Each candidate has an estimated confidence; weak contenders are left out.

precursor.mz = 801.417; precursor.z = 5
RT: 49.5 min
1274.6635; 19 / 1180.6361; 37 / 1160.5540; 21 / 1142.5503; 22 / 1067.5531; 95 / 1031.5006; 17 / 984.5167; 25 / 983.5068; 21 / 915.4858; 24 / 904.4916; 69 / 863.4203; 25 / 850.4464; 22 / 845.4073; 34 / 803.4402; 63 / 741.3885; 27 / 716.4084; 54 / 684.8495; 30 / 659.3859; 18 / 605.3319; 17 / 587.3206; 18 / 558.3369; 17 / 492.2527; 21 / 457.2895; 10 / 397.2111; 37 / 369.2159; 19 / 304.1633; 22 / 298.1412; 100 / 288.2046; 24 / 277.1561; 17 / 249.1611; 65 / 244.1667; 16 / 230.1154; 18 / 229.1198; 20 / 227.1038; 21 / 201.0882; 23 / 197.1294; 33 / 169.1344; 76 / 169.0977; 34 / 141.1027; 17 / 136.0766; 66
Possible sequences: {"IYTGAVEEPAEVPVPEQGWRNKGAMIIYTSGTTGRPK": 0.90}
Elemental formula: C178H280N48O55S | Matched intensity: 84% | Bond coverage: 16 of 36 | Protein match: Malonate--CoA ligase ACSF3, mitochondrial (ACSF3, Q4G176) | Position in protein: 174-210 | Measured neutral mass: 4002.049 Da
Peak identities:
244.1667 → y2
457.2895 → y4
558.3369 → y5
659.3859 → y6
716.4084 → y7
803.4402 → y8
904.4916 → y9
1067.5531 → y10
1180.6361 → y11
1274.6635 → y23(2+)
915.4858 → y25(3+)
277.1561 → b2
605.3319 → b6
863.4203 → b8
1031.5006 → b10
1160.5540 → b11
587.3206 → b6-H2O
845.4073 → b8-H2O
1142.5503 → b11-H2O
249.1611 → a2
141.1027 → internal PA-CO
169.0977 → internal PA
169.1344 → internal VP-CO
197.1294 → internal VP
201.0882 → internal AE
227.1038 → internal EP
229.1198 → internal VE
230.1154 → internal TGA
298.1412 → internal EPA
397.2111 → internal PAEV
136.0766 → imm Y

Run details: organism=Homo sapiens. Fragmentation: HCD.